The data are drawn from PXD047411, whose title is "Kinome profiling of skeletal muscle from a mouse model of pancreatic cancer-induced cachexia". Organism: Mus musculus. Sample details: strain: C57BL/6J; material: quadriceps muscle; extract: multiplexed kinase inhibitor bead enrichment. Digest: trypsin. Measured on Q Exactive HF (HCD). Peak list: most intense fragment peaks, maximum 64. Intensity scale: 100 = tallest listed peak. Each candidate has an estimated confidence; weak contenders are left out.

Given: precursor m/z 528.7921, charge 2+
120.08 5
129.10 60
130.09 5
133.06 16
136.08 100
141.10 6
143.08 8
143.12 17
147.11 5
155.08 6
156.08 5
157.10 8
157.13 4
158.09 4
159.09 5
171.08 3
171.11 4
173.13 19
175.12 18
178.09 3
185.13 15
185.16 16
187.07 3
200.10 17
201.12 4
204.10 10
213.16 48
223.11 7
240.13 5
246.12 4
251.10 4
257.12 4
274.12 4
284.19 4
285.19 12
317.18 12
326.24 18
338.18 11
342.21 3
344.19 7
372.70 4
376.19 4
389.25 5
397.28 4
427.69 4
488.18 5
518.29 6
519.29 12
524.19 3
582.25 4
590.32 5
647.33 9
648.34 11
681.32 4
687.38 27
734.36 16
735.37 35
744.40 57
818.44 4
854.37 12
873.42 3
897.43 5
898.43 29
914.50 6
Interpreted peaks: y(8) (744.40), y(7) (687.38), y(1) (175.12), b(3) (200.10), b(2) (143.08), y(7) 2+ (344.19), y(10) (914.50), y(6) (590.32), y(1)-NH3 (158.09), y(8) 2+ (372.70)
Possible peptides:
#1 AAGIGPASGISR - 99%
Calculated mass: 1055.5724 Da | Mass error: -2.6 ppm | Explained intensity: 19% | Source protein: Titin (Ttn, A2ASS6) | Position in protein: 30021-30032 | Taxon: Mus musculus | Observed mass: 1055.570 Da | Cleavage: one end was not made by the enzyme | Order not shown by the fragments: A7-S11